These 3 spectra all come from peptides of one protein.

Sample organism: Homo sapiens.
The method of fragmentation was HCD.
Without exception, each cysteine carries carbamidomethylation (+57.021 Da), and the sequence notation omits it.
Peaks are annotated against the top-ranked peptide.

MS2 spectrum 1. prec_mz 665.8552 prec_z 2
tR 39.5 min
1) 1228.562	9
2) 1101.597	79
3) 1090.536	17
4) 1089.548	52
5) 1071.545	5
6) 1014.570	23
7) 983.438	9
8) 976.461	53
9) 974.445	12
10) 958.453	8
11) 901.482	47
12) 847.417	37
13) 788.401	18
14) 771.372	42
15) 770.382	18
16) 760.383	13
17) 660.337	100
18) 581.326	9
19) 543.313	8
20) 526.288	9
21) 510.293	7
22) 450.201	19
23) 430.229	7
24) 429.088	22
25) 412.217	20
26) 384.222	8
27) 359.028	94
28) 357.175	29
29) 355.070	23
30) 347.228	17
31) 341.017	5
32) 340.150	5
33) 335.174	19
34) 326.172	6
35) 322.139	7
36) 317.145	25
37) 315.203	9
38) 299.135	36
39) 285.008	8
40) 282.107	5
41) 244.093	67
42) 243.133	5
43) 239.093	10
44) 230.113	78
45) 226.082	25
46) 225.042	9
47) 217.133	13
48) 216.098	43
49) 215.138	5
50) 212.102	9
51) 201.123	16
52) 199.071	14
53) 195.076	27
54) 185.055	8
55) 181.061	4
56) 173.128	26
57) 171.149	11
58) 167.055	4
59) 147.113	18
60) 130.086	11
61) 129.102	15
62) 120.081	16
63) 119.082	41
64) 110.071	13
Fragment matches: 129.102 y1-H2O, 130.086 y1-NH3, 147.113 y1, 173.128 int(SL-CO), 201.123 int(SL), 212.102 b2-H2O, 216.098 int(QS), 230.113 b2, 299.135 b3-H2O, 317.145 b3, 326.172 int(PID), 335.174 y3, 412.217 b4-H2O, 430.229 b4, 450.201 y4, 526.288 b5-NH3, 543.313 b5, 660.337 y6, 770.382 y7-H2O, 771.372 y7-NH3, 788.401 y7, 901.482 y8, 1014.570 y9, 1101.597 y10
Possible sequences: {"TQSLIQPIDGMK": "secure, 99%"}

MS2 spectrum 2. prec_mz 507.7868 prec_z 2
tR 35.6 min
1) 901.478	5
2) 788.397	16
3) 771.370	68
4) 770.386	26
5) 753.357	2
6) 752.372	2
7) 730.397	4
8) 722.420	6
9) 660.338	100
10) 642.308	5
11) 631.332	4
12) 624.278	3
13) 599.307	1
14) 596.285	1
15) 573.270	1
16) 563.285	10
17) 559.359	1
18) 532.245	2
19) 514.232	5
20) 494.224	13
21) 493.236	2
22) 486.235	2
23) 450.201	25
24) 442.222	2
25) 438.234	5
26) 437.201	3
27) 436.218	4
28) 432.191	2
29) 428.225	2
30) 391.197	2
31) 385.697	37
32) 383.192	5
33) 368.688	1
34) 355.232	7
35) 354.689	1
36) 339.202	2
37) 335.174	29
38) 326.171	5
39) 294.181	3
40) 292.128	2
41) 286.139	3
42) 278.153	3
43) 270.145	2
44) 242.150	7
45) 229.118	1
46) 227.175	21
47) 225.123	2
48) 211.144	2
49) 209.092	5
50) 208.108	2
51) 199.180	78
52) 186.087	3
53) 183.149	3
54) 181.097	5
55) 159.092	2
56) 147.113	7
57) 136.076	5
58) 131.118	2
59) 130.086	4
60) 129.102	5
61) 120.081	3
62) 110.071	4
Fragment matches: 129.102 y1-H2O, 130.086 y1-NH3, 147.113 y1, 183.149 int(PI-CO), 199.180 a2, 211.144 int(PI), 227.175 b2, 229.118 int(ID), 242.150 int(IQ), 278.153 y2, 286.139 int(IDG), 326.171 int(PID), 335.174 y3, 339.202 int(IQP), 355.232 b3, 383.192 int(PIDG), 385.697 y7-H2O++, 432.191 y4-H2O, 450.201 y4, 514.232 int(PIDGM), 563.285 y5, 660.338 y6, 770.386 y7-H2O, 771.370 y7-NH3, 788.397 y7, 901.478 y8
Possible sequences: {"LIQPIDGMK": "secure, 99%"}

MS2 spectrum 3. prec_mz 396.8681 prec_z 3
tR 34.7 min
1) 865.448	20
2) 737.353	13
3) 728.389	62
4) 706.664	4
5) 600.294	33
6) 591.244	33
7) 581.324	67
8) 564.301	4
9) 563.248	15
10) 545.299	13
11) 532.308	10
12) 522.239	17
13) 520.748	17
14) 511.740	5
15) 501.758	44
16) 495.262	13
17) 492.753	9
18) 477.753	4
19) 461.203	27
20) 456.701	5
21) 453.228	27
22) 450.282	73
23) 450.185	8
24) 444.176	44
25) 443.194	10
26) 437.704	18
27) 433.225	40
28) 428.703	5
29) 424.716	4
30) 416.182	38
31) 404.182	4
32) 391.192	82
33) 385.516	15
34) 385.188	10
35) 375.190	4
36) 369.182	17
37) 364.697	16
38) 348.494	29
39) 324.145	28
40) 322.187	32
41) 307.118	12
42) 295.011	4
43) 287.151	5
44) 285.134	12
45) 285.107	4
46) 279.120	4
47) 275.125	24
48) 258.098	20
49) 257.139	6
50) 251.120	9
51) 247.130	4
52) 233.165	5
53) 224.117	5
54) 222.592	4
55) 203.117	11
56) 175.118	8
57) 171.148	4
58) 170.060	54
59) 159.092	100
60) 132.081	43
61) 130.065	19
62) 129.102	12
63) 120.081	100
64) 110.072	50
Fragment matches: 110.072 Imm-H, 120.081 Imm-F, 129.102 y1-H2O, 159.092 Imm-W, 247.130 int(HH-CO), 257.139 int(HF-CO), 275.125 int(HH), 285.134 int(HF), 324.145 b2, 364.697 y5++, 391.192 p-NH3+++, 424.716 y6-NH3++, 433.225 y6++, 443.194 b3-H2O, 450.282 y3, 461.203 b3, 501.758 y7++, 564.301 y4-NH3, 581.324 y4, 728.389 y5, 865.448 y6
Possible sequences: {"WHHFMFRK": "secure, 99%"}

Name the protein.
Cerberus (CER1, O95813).

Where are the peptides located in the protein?
TQSLIQPIDGMK (109-120), LIQPIDGMK (112-120), WHHFMFRK (134-141).

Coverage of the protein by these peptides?
Coverage by residue: 20 of 267 (7%).